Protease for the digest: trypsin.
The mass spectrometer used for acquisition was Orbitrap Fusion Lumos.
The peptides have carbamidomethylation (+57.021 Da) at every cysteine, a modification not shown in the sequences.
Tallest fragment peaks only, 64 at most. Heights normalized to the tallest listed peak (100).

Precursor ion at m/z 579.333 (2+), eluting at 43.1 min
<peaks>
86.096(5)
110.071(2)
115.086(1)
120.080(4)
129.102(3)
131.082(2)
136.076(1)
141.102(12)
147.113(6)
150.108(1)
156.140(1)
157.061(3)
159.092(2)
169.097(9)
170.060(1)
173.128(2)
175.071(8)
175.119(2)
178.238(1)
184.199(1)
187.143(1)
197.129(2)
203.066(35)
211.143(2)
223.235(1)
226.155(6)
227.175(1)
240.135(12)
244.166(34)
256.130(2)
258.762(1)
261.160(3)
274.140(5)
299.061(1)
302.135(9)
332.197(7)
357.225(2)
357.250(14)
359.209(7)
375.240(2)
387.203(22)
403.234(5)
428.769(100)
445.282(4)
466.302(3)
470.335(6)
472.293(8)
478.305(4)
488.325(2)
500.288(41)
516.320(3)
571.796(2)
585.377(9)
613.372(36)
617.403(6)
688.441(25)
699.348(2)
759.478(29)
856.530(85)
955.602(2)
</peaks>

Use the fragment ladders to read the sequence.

Converting the precursor at m/z 579.333 (2+) to neutral mass gives 1156.651 Da.

y-ion ladder, read starting at the C-terminus, from H2O plus a proton (19.018):
y1 147.113: +128.095 = K
y2 244.166: +97.053 = P
y3 357.250: +113.084 = L/I
y4 470.335: +113.085 = L/I
y5 617.403: +147.068 = F
y6 688.441: +71.038 = A
y7 759.478: +71.037 = A
y8 856.530: +97.052 = P
y9 955.602: +99.072 = V
End of the y ladder to MH+: 202.06 = possibly D + S

b ions: N-terminus first, starting mass one proton (1.007):
b2 203.066: +202.059 = possibly A + M, or D + S
b3 302.135: +99.069 = V

Putting the steps together: [gap 202.059]VPAAFLLPK. This is not a full sequence. L is written for L/I.

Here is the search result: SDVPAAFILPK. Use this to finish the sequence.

The gap of 202.059 is SD, calculated 202.059.
Its calculated mass is 1156.649 Da, and the precursor gives 1156.651.

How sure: 99%
What each peak is: y1 147.113; y2 244.166; y3 357.250; y4 470.335; y5 617.403; y6 688.441; y7 759.478; y8 856.530; y8^2+ 428.769; y9 955.602; y9^2+ 478.305; b2 203.066; b3 302.135; y1-H2O 129.102; y2-H2O 226.155; a2 175.071; a3 274.140; int(PA-CO) 141.102; int(PA) 169.097; int(VP) 197.129; int(LP) 211.143; int(IL) 227.175; int(PAA) 240.135; int(FI) 261.160; int(AFI) 332.197; int(PAAF) 387.203; int(AAFI) 403.234; int(AFIL) 445.282; int(PAAFI) 500.288; int(PAAFIL) 613.372; Imm-L/I 86.096; Imm-F 120.080